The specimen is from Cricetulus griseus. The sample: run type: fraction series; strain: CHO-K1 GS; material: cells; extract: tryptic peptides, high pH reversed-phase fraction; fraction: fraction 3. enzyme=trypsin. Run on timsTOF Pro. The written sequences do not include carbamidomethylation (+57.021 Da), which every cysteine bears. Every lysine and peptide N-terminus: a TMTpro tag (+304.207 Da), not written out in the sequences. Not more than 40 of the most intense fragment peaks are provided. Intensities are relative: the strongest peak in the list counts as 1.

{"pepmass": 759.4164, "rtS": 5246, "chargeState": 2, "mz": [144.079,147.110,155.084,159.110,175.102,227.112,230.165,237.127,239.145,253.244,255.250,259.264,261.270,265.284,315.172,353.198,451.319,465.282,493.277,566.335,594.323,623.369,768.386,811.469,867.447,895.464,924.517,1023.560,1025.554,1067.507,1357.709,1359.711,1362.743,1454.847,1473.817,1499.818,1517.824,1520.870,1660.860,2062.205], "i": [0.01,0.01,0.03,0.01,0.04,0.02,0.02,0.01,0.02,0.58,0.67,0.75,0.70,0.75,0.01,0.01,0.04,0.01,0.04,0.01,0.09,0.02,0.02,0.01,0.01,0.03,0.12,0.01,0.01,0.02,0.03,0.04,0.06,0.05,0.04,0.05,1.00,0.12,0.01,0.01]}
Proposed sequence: GMTPGFGDK
Posterior probability: 0.50
What each peak is: 451.32: y1, 623.37: y3, 924.52: y6, 1025.55: y7, 493.28: b2, 594.32: b3, 895.46: b6, 1067.51: b8, 465.28: a2, 566.34: a3, 1517.82: parent